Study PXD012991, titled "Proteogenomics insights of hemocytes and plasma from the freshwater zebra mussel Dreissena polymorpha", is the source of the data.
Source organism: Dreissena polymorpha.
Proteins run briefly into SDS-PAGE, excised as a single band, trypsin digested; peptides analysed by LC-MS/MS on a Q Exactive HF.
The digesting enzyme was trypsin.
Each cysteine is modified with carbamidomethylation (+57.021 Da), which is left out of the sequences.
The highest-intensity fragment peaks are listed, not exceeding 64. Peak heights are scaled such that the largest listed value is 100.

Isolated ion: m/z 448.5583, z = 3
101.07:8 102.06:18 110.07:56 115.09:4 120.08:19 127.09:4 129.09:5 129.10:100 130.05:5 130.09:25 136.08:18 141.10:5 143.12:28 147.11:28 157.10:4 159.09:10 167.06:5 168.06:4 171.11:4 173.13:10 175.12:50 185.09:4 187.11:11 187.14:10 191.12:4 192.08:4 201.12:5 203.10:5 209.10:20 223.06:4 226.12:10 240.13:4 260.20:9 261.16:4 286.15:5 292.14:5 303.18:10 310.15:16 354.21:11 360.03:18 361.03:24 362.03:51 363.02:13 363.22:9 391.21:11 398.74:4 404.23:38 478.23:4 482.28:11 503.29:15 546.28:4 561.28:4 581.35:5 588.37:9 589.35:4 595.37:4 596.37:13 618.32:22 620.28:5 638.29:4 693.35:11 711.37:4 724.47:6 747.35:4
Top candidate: AHTVSTEDVTQR - 99%
Mods: none
Formula: C54H90N18O22
Calculated monoisotopic mass: 1342.6477 Da
Error: +4.0 ppm
Backbone bonds with an ion: 8 of 11
From protein: Uncharacterized protein (DPMN_107968, A0A9D4K7V7)
Position in protein: 1298-1309
Taxon: Dreissena polymorpha
Measured neutral mass: 1342.653 Da
Residues the ladder does not order: A1-H2, V4-T6
Marked peaks: immonium Q at 101.07, immonium E at 102.06, immonium H at 110.07, y(1) at 175.12, b(2) at 209.10, y(2)-NH3 at 286.15, b(3)-H2O at 292.14, y(2) at 303.18, b(3) at 310.15, b(4)-H2O at 391.21, y(3) at 404.23, b(5)-H2O at 478.23, y(4) at 503.29, y(5) at 618.32, y(6) at 747.35